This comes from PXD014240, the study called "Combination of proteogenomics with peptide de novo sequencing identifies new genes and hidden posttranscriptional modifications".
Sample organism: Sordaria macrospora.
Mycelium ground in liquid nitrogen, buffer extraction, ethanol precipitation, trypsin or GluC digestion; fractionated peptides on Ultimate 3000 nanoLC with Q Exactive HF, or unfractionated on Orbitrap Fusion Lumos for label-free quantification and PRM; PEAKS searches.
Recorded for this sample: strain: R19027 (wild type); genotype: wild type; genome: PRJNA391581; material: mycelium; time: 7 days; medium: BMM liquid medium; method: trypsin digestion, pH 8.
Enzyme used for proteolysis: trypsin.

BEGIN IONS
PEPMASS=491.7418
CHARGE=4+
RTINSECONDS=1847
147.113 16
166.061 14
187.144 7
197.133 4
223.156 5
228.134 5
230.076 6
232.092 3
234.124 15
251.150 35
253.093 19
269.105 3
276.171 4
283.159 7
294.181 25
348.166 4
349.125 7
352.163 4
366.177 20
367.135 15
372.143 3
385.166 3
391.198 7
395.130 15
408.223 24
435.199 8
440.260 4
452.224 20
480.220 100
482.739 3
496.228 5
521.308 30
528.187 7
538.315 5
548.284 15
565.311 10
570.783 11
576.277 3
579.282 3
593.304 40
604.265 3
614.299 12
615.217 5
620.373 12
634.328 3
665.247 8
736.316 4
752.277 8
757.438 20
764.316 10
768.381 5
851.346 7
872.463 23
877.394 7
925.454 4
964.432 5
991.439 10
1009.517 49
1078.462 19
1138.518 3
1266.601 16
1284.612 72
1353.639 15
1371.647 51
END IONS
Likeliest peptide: IHDNLSGSMHDHVLNFK, confident
Modified residues: none
Error: +0.5 ppm
Share of listed intensity explained: 75%
Cleavages seen: 15 of 16
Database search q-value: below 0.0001
Source protein: Amine oxidase (SMACR_05665, A0A8S8ZLH3)
Position in protein: 565-581
Order not shown by the fragments: I1-H2
Annotation:
147.11 → y1
294.18 → y2
408.22 → y3
521.31 → y4
620.37 → y5
757.44 → y6
872.46 → y7
1009.52 → y8
570.78 → y9^2
614.30 → y10^2
1284.61 → y11
1371.65 → y12
251.15 → b2
366.18 → b3
480.22 → b4
593.30 → b5
604.27 → b11^2
276.17 → y2-H2O
391.20 → y3-NH3
1266.60 → y11-H2O
1353.64 → y12-H2O
348.17 → b3-H2O
576.28 → b5-NH3
223.16 → a2
452.22 → a4
565.31 → a5
228.13 → int. NL
230.08 → int. DN
232.09 → int. SGS
253.09 → int. HD
269.11 → int. MH
352.16 → int. DHV
367.14 → int. HDN